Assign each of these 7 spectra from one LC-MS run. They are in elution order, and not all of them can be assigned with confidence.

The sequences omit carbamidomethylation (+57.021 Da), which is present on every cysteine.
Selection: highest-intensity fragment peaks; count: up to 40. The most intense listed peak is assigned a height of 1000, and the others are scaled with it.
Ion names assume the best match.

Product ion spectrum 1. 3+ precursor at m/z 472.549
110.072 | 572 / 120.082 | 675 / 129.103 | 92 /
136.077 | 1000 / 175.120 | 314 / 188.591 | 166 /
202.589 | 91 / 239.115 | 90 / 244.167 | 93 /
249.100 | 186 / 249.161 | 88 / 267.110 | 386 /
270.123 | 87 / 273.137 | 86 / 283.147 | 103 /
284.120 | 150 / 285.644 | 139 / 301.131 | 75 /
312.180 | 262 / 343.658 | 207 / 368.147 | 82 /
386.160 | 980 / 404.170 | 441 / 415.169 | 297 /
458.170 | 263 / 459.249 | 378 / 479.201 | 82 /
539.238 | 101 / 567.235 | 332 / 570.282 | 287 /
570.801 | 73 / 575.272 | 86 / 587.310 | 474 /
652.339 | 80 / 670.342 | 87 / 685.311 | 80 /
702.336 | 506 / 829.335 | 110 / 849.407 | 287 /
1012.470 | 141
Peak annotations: Imm-H (110.072) | Imm-F (120.082) | Imm-Y (136.077) | y1 (175.120) | b3++ (202.589) | a2 (239.115) | b2-H2O (249.100) | b2 (267.110) | int(HY-CO) (273.137) | b4++ (284.120) | y4-NH3++ (285.644) | int(HY) (301.131) | y2 (312.180) | b3-H2O (386.160) | b3 (404.170) | b6++ (415.169) | y3 (459.249) | b7++ (479.201) | a4 (539.238) | b4 (567.235) | y4-NH3 (570.282) | y8++ (575.272) | y4 (587.310) | y5-NH3 (685.311) | y5 (702.336) | b6 (829.335) | y6 (849.407) | y7 (1012.470)
Assignment: HEHYFN[Deamidated]QFHR 99%

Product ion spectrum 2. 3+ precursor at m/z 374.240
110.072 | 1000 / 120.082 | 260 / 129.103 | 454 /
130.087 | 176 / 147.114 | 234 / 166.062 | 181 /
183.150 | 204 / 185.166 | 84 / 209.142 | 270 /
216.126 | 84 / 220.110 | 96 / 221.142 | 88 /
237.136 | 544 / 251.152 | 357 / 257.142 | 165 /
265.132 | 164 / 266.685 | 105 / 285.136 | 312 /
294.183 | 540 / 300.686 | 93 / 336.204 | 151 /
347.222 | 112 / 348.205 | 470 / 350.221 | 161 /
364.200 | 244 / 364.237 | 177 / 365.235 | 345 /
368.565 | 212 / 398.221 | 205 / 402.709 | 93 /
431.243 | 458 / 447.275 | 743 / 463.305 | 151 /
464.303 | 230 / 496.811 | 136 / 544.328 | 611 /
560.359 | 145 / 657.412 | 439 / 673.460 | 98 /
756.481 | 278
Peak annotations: Imm-H (110.072) | Imm-F (120.082) | y1-H2O (129.103) | y1-NH3 (130.087) | y1 (147.114) | int(VH-CO) (209.142) | y3++ (216.126) | int(VH) (237.136) | int(LH) (251.152) | int(HF-CO) (257.142) | int(HF) (285.136) | y2 (294.183) | int(VHV) (336.204) | b3-H2O (347.222) | b3-NH3 (348.205) | int(HVI) (350.221) | int(ILH) (364.237) | b3 (365.235) | prec-NH3+++ (368.565) | int(LHF) (398.221) | y3 (431.243) | y7++ (447.275) | int(HVIL) (463.305) | b4 (464.303) | y8++ (496.811) | y4 (544.328) | b5-NH3 (560.359) | y5 (657.412) | y6 (756.481)
Assignment: KVHVILHFK 99%

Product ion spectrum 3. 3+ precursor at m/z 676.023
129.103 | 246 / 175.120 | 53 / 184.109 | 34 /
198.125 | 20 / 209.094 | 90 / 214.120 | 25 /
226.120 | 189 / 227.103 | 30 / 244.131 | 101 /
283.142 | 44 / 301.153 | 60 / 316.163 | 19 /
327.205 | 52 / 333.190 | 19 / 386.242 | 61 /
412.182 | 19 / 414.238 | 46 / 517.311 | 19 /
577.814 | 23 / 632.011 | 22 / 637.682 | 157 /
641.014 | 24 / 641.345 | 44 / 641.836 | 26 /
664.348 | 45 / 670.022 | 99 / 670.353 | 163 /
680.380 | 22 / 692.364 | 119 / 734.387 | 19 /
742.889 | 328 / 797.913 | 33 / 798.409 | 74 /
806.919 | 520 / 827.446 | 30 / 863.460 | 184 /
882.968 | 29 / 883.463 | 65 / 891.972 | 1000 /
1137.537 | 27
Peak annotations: y1 (175.120) | b2-H2O (226.120) | b2-NH3 (227.103) | b2 (244.131) | b3-H2O (283.142) | b3 (301.153) | y3-NH3 (316.163) | y3 (333.190) | a4 (386.242) | b4 (414.238) | y5 (517.311) | y10++ (577.814) | y17+++ (637.682) | y11++ (641.836) | prec-H2O+++ (670.022) | prec-NH3+++ (670.353) | y6 (680.380) | y12++ (692.364) | y13++ (742.889) | y14-H2O++ (797.913) | y14-NH3++ (798.409) | y14++ (806.919) | y7 (827.446) | y15++ (863.460) | y16-H2O++ (882.968) | y16-NH3++ (883.463) | y16++ (891.972)
Assignment: DKGLQTTQNGRFYAISAR 99%

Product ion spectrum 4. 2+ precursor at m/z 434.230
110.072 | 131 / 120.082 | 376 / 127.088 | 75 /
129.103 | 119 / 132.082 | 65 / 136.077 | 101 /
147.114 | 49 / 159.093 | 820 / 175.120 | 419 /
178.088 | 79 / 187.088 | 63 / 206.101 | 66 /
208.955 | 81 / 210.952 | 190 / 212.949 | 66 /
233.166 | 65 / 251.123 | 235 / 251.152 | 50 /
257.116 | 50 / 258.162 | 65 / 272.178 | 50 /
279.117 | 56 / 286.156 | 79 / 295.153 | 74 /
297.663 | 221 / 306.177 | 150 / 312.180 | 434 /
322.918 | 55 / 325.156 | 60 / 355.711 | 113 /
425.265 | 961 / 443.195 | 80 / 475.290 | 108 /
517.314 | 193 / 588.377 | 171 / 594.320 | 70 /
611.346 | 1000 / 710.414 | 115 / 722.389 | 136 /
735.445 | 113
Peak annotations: Imm-H (110.072) | Imm-W (159.093) | y1 (175.120) | int(LH) (251.152) | b2 (257.116) | int(VW-CO) (258.162) | int(VW) (286.156) | y2-NH3 (295.153) | y4-NH3++ (297.663) | y4++ (306.177) | y2 (312.180) | y5++ (355.711) | y3 (425.265) | b3 (443.195) | y4-NH3 (594.320) | y4 (611.346) | y5 (710.414)
Assignment: [Acetyl]-DVWLHR 99%

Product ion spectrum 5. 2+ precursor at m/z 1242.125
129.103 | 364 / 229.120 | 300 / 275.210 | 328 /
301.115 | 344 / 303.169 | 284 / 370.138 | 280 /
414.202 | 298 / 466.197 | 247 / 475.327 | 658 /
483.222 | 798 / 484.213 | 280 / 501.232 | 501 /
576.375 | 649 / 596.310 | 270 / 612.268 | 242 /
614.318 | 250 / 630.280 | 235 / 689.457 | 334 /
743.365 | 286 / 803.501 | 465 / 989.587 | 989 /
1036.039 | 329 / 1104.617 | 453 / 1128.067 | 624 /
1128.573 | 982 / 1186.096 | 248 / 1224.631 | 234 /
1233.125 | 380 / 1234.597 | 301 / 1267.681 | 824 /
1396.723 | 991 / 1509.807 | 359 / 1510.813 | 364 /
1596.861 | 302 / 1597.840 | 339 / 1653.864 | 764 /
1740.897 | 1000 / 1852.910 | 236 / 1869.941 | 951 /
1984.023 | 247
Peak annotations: y1-H2O (129.103) | b2 (229.120) | y2 (275.210) | int(DGQ) (301.115) | b4 (414.202) | y4 (475.327) | b5-H2O (483.222) | b5-NH3 (484.213) | b5 (501.232) | y5 (576.375) | b6-H2O (596.310) | b6 (614.318) | y6 (689.457) | b7 (743.365) | y7 (803.501) | y8 (989.587) | y9 (1104.617) | y20++ (1128.067) | y20++ isotope (1128.573) | prec-H2O++ (1233.125) | y10 (1267.681) | y11 (1396.723) | y12 (1509.807) | y12 isotope (1510.813) | y14 (1653.864) | y15 (1740.897) | y16-NH3 (1852.910) | y16 (1869.941)
Assignment: IDGQSIESGSIEYDWNLTSLKK 99%

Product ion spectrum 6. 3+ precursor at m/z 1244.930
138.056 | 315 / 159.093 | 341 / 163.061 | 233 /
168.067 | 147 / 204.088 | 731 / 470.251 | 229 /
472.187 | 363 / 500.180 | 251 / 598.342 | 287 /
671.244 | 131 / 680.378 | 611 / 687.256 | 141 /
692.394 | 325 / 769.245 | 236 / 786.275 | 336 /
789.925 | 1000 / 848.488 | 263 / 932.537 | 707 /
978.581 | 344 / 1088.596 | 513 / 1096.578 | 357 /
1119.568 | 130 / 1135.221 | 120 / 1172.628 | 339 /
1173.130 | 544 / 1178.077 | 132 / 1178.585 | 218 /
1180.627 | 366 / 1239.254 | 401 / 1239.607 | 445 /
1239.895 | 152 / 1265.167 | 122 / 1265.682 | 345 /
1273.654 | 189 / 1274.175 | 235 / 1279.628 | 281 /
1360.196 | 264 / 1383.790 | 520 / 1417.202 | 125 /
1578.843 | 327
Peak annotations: Imm-W (159.093) | int(PMLQ) (470.251) | b4-NH3 (500.180) | int(PMLQK) (598.342) | b6-NH3 (671.244) | y6 (680.378) | b7-NH3 (786.275) | y14++ (789.925) | y9 (978.581) | y19++ (1088.596) | y21++ (1172.628) | y21++ isotope (1173.130) | prec-NH3+++ (1239.254) | y22++ (1265.682) | y14 (1578.843)
Assignment: QSDWNGDLDGDWPAPMLQKPPYQDGLKPEGIHK 60%; or something else 40%

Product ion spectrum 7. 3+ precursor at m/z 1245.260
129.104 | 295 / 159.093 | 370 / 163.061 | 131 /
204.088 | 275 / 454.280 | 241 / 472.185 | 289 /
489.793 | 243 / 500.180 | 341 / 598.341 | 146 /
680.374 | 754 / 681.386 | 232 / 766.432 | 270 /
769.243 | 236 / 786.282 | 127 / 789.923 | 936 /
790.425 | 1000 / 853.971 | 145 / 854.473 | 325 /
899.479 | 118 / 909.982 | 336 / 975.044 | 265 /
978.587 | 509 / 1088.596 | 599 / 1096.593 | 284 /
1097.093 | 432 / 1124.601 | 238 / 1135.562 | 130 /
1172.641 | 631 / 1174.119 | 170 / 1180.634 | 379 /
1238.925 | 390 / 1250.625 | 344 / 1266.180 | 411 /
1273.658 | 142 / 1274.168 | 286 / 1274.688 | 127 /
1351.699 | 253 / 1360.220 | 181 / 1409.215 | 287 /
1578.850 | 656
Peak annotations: y1-H2O (129.104) | Imm-W (159.093) | y4 (454.280) | y9++ (489.793) | b4-NH3 (500.180) | int(PMLQK) (598.341) | y6 (680.374) | b7-H2O (786.282) | y14++ (789.923) | y14++ isotope (790.425) | y15++ (853.971) | y9 (978.587) | y19++ (1088.596) | y21++ (1172.641) | y24++ (1351.699) | y25++ (1409.215) | y14 (1578.850)
Assignment: QSDWN[Deamidated]GDLDGDWPAPMLQKPPYQDGLKPEGIHK 65%; or Q[Deamidated]SDWNGDLDGDWPAPMLQKPPYQDGLKPEGIHK 25%
Same sequence; the site is what is uncertain.

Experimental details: Origin (species): Homo sapiens. Enzyme: trypsin. How were the ions fragmented? By HCD.